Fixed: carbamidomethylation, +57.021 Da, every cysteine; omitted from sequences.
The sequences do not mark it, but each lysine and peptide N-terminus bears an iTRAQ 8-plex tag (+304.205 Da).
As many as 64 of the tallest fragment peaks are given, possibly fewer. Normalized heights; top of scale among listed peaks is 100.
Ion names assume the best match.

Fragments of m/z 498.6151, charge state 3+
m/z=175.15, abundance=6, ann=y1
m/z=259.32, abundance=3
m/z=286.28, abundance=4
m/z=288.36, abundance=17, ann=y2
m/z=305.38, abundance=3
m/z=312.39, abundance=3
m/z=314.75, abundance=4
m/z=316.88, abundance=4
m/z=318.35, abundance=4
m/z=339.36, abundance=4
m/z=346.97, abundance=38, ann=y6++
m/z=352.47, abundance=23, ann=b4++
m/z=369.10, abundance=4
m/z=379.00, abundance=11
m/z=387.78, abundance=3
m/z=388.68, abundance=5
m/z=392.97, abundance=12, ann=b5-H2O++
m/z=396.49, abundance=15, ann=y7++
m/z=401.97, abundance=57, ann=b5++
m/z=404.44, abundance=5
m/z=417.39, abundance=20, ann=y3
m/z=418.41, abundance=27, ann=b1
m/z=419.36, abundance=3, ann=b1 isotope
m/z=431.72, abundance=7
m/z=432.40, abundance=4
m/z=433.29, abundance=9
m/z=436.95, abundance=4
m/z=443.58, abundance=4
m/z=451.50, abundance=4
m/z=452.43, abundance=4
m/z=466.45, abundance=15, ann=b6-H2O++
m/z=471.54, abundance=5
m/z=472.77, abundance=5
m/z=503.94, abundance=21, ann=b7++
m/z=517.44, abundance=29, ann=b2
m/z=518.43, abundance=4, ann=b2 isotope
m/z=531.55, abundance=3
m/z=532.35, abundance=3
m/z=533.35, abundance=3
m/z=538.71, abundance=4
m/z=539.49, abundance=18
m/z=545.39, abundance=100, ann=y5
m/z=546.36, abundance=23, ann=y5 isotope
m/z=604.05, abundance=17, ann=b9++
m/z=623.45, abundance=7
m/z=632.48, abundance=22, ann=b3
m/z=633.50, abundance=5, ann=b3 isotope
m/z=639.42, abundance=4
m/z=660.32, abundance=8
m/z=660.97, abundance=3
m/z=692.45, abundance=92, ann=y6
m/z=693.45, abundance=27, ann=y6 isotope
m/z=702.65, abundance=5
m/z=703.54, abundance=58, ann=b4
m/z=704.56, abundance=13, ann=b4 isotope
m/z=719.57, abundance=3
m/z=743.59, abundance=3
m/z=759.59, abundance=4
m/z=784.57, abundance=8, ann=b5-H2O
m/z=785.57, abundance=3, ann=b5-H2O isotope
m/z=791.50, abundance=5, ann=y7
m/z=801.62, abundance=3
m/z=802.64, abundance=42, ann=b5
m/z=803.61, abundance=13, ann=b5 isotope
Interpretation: LVDAVM[+15.9949]GAEIR
Match confidence: 99%
Alternative assignments: none
Modified residues: oxidation on M6; Elemental formula: C57[13C]7H112N17[15N]O20S; Calculated mass: 1492.8226 Da; Precursor mass error: +0.6 ppm; Matched intensity: 81%; Bonds covered: 10 of 10

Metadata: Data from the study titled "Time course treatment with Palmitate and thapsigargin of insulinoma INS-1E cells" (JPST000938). Source organism: Rattus rattus. The sample: material: INS-1E insulinoma cells; strain: INS-1E. Proteins were cut into peptides with trypsin. Measured on LTQ Orbitrap Velos (CID). Fragment tolerance: 0.5 m/z.